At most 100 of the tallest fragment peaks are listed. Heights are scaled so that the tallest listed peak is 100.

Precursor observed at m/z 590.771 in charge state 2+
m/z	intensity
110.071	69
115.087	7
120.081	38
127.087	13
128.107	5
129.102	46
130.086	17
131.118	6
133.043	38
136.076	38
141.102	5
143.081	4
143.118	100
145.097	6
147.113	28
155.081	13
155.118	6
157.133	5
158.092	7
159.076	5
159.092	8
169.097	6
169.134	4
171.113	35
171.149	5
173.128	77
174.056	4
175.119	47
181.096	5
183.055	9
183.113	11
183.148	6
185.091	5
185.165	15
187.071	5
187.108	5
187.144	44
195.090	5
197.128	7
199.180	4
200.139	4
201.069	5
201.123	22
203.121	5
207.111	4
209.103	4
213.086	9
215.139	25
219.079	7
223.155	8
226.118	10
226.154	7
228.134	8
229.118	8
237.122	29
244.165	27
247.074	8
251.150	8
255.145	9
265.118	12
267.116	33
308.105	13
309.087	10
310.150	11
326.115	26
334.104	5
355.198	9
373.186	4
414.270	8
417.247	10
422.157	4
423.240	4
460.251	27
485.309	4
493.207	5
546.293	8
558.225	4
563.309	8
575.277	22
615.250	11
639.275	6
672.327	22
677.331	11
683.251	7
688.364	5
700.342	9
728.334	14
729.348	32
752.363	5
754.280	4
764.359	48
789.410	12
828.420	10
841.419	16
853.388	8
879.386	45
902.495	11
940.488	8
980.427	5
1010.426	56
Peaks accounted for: 143.118 a(2), 158.092 y(1)-NH3, 171.113 b(2), 175.119 y(1), 334.104 int. MDS, 417.247 y(3), 546.293 y(4), 677.331 y(5), 764.359 y(6), 879.386 y(7), 1010.426 y(8)
Best hit: AVMDSMELER
Estimated confidence: very high
Not ruled out: n/a
Matched intensity: 24%
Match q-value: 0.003
Precursor neutral mass: 1179.527 Da
Cleavage: one end was not made by the enzyme

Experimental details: The study's record names Spodoptera frugiperda and Trichoplusia ni. Enzymatic digestion was performed using trypsin. The software merged each recognised isotope cluster into one peak at charge 1.